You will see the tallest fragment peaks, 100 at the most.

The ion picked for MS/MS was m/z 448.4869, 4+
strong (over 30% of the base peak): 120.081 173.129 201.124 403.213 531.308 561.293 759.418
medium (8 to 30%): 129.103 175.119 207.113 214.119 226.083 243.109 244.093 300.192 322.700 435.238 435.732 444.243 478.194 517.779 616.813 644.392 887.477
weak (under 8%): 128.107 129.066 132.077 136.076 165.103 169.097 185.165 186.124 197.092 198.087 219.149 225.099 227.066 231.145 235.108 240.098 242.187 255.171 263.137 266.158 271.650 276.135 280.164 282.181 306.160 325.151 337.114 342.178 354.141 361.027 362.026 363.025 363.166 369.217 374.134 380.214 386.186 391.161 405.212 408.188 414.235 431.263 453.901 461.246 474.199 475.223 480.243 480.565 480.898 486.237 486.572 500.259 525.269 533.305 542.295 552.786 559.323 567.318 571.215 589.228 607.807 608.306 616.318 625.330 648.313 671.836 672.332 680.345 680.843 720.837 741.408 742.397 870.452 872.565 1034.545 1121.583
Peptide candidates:
  SLVNQQSFQDIKPMR (confident)
Calculated monoisotopic mass: 1789.9145 Da | Error: +2.2 ppm | Explained intensity: 75% | Backbone bonds with an ion: 13 of 14 | Residues whose order the peaks leave open: S1-L2
Annotation:
120.081 immonium F
173.129 a_2
175.119 y_1
186.124 int(VN-CO)
201.124 b_2
207.113 int(SF-CO)
214.119 int(VN)
235.108 int(SF)
242.187 int(IK)
243.109 int(NQ)
244.093 int(QD)
266.158 y_4++
276.135 int(FQ)
282.181 b_3-H2O
300.192 b_3
306.160 y_2
322.700 y_5++
342.178 int(VNQ)
363.166 int(QSF)
380.214 y_6++
386.186 y_3-NH3
391.161 int(FQD)
403.213 y_3
414.235 b_4
435.238 y_7-H2O++
435.732 y_7-NH3++
444.243 y_7++
478.194 int(SFQD)
517.779 y_8++
525.269 b_5-NH3
531.308 y_4
542.295 b_5
561.293 y_9++
616.318 y_10-H2O++
616.813 y_10-NH3++
644.392 y_5
680.345 y_11-H2O++
680.843 y_11-NH3++
741.408 y_6-H2O
742.397 y_6-NH3
759.418 y_6
870.452 y_7-NH3
887.477 y_7
1034.545 y_8
1121.583 y_9

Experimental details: The sample was sourced from Homo sapiens. MS/MS fragmentation: HCD.